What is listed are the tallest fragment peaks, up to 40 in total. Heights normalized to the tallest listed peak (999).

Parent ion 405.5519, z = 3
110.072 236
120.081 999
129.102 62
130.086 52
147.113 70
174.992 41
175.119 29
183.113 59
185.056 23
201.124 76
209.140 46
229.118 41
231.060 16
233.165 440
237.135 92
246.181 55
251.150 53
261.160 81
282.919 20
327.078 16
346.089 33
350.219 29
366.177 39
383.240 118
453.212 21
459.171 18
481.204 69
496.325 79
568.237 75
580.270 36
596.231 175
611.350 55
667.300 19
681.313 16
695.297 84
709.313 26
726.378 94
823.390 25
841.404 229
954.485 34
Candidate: LFLDDDLHVK
Posterior probability: 0.99
Other possibilities: nothing close
Mass error: -0.3 ppm | Bonds covered: 8 of 9 | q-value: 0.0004 | Measured neutral mass: 1213.634 Da
Annotated peaks:
110.072 236 immonium H
120.081 999 immonium F
129.102 62 y1-H2O
130.086 52 y1-NH3
147.113 70 y1
174.992 41 unassigned
175.119 29 unassigned
183.113 59 unassigned
185.056 23 unassigned
201.124 76 int(LD-CO)
209.140 46 int(HV-CO)
229.118 41 int(LD)
231.060 16 int(DD)
233.165 440 a2
237.135 92 int(HV)
246.181 55 y2
251.150 53 int(LH)
261.160 81 b2
282.919 20 unassigned
327.078 16 unassigned
346.089 33 int(DDD)
350.219 29 int(LHV)
366.177 39 int(DLH)
383.240 118 y3
453.212 21 unassigned
459.171 18 int(LDDD)
481.204 69 int(DDLH)
496.325 79 y4
568.237 75 unassigned
580.270 36 unassigned
596.231 175 unassigned
611.350 55 y5
667.300 19 unassigned
681.313 16 unassigned
695.297 84 unassigned
709.313 26 unassigned
726.378 94 y6
823.390 25 y7-H2O
841.404 229 y7
954.485 34 y8

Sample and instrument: Organisms in this study: Spodoptera frugiperda and Trichoplusia ni. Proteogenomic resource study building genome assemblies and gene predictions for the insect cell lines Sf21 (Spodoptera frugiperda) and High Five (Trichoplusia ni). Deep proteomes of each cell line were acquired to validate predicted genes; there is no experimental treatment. Sample conditions: strain: Sf21; material: cells; extract: tryptic peptides, high pH reversed-phase prefractionated; method: MaxQuant Andromeda peak list, HCD FTMS. The digest was prepared with trypsin. Note that fragments of known charge are reported as if singly charged.